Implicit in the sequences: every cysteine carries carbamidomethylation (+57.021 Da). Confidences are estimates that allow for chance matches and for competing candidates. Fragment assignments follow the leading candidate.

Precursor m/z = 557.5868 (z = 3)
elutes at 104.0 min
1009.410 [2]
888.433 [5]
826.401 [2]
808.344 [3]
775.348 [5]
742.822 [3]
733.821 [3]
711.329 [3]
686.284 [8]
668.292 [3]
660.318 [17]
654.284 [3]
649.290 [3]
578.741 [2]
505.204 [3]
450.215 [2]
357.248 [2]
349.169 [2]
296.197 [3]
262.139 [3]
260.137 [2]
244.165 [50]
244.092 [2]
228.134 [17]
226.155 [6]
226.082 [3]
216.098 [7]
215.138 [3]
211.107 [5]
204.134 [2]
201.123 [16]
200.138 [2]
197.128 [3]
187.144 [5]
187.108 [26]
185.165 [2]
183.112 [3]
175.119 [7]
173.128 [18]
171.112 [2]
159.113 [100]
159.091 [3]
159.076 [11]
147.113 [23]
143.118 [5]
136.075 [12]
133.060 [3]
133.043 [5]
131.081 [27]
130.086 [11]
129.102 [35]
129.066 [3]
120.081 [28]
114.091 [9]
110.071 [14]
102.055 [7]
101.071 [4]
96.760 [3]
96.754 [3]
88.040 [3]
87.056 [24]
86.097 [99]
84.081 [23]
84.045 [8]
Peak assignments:
Imm-K-NH3: 84.081
Imm-L/I: 86.097
Imm-N: 87.056
Imm-D: 88.040
Imm-H: 110.071
Imm-F: 120.081
y1-H2O: 129.102
y1-NH3: 130.086
y1: 147.113
a2: 159.113
b2: 187.108
int(LT-CO): 187.144
int(LT-H2O): 197.128
int(LT): 215.138
int(TN): 216.098
y2: 262.139
y3: 349.169
y4: 450.215
y9++: 505.204
y10++: 578.741
y12-CH4SO++: 654.284
y6: 668.292
y12++: 686.284
y13-H2O++: 733.821
y13++: 742.822
y8-CH4SO: 808.344
y9: 1009.410
Suggested sequence: SVLTNFHGM[+15.9949]SMTSDK, 95%
Mods: oxidation on M9
Chemical formula: C69H111N19O25S2
Share of listed intensity explained: 61%
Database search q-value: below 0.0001
Residues the ladder does not order: S1-V2, T4-N5, H7-M9, S10-M11

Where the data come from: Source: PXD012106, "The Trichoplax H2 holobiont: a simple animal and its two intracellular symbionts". The sample material stems from Trichoplax sp. H2. Sample conditions: material: whole animals. The enzyme used for digestion was trypsin. The measurements used Q Exactive as the mass spectrometer and HCD for fragmentation.